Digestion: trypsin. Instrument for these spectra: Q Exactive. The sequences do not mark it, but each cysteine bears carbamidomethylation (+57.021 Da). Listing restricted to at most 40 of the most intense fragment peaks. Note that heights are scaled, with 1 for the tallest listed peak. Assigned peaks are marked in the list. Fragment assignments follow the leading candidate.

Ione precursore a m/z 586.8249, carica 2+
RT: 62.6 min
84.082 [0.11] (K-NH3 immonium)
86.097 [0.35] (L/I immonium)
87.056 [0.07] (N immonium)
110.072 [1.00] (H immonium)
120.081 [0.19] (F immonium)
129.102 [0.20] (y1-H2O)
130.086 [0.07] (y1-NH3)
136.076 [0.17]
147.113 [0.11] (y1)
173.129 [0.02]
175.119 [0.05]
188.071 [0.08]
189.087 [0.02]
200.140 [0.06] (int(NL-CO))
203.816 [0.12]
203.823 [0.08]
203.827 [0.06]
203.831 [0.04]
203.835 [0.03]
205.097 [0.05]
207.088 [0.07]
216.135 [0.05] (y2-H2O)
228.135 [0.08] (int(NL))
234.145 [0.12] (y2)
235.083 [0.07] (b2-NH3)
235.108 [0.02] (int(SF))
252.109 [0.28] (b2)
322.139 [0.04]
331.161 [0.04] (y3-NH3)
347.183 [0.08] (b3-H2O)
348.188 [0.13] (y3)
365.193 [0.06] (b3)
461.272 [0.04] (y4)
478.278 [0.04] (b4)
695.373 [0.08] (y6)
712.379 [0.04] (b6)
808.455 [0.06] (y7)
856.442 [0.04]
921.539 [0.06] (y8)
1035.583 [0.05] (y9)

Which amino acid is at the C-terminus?
Lysine, symbol K.

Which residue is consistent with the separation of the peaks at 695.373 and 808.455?
That is a gap of 113.082, so it matches leucine or isoleucine (L/I) (residue mass 113.084).

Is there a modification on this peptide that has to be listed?
None.

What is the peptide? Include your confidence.
HNLISFINSK (99%)

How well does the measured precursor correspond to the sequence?
By calculation the m/z is 586.8248, which means an error of +0.2 ppm.

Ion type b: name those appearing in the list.
b2, b3, b4 and b6.